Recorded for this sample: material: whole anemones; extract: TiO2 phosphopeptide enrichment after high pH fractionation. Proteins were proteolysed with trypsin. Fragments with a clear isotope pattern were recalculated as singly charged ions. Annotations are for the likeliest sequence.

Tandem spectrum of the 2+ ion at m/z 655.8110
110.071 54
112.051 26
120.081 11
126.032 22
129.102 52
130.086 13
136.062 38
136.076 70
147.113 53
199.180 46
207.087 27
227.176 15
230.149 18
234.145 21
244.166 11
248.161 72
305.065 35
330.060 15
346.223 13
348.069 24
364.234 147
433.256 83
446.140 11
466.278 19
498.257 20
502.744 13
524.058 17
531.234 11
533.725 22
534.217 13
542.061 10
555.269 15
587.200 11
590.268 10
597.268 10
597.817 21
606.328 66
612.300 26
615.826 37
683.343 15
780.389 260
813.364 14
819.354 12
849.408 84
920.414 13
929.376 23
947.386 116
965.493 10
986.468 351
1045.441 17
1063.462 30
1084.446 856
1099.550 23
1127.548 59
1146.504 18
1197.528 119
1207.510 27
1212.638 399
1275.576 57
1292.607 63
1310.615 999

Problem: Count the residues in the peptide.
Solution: 11 residues.

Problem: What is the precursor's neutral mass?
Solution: 1309.607 Da, calculated as (m/z − 1.00728) × 2.

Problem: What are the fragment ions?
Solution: y1 +K 147.113; y2 +T 248.161; y4 +SY 498.257; y5 +N 612.300; y6 +A 683.343; y7 +P 780.389; y8 +S(ph) 947.386; y9 +H 1084.446; y10 +L 1197.528; b2 +LL 227.176; b3 +H 364.234; b4 +S(ph) 531.234; b7 +PAN 813.364; b9 +SY 1063.462; y1-H2O 129.102; y1-NH3 130.086; y2-H2O 230.149; y8-H3PO4 849.408; y8-H2O 929.376; y9-H3PO4 986.468; y9-H2O^2 533.725; y9-NH3^2 534.217; y10-H3PO4 1099.550; y10-H2O^2 590.268; b3-H2O 346.223; b4-H3PO4 433.256; b9-H3PO4 965.493; b9-H2O 1045.441; b10-H2O 1146.504; a2 199.180; precursor 1310.615; int HS(ph) 305.065; imm H 110.071; imm Y 136.076

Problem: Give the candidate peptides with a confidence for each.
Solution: LLHS(ph)PANSYTK, 0.99

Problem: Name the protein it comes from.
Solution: Dystonin-like (A0A913WYD5), residues 8851 to 8861.

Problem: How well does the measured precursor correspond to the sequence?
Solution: The calculated m/z comes out at 655.8107, for an error of +0.5 ppm.

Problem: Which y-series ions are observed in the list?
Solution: y1, y2, y4, y5, y6, y7, y8, y9 and y10.